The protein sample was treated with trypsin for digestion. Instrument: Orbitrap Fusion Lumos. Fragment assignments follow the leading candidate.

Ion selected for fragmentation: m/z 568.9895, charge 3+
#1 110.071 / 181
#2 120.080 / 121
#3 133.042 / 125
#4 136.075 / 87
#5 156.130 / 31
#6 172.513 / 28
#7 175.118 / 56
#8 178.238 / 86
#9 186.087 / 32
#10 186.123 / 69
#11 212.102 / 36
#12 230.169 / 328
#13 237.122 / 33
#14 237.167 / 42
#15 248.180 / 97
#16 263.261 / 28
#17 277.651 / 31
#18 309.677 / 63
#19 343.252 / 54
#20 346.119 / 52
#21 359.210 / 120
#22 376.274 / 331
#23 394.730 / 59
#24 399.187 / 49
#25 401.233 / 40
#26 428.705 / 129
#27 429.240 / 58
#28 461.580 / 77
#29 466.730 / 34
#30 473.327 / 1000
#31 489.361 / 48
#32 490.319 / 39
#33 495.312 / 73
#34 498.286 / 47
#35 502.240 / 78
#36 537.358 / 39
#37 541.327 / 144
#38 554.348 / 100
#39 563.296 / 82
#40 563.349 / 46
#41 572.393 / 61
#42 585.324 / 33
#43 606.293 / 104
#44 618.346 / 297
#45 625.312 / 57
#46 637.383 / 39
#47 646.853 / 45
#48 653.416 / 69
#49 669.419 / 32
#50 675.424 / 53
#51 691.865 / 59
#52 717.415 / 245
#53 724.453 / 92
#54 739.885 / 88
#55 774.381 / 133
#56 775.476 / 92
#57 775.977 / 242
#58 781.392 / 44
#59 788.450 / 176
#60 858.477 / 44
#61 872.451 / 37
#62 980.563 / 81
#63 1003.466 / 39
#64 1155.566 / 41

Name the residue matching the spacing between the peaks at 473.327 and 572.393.
Subtraction gives 99.066, which matches the residue mass of valine (V) (99.068).

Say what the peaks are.
y2 at 473.327; y1 at 376.274; whole tag at 230.169; b4 at 618.346; b5 at 717.415; b6 at 788.450; Imm-C(cam) at 133.042; b4-CH4SO at 554.348; b6-CH4SO at 724.453; b5-CH4SO at 653.416; y3 at 572.393; internal-C(+57.02)AN at 346.119; y2^2+ at 237.167

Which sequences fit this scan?
(+229.16)-M(+15.99)VAAVAC(+57.02)ANVPK(+229.16) (0.99)

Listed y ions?
y1, y2 and y3.

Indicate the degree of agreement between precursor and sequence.
That is an error of -0.1 ppm, since the calculated m/z is 568.9896.

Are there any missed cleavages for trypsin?
Missed cleavages: none.

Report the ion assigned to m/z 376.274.
m/z 376.274 represents y1, namely the last residue (K), charge 1+.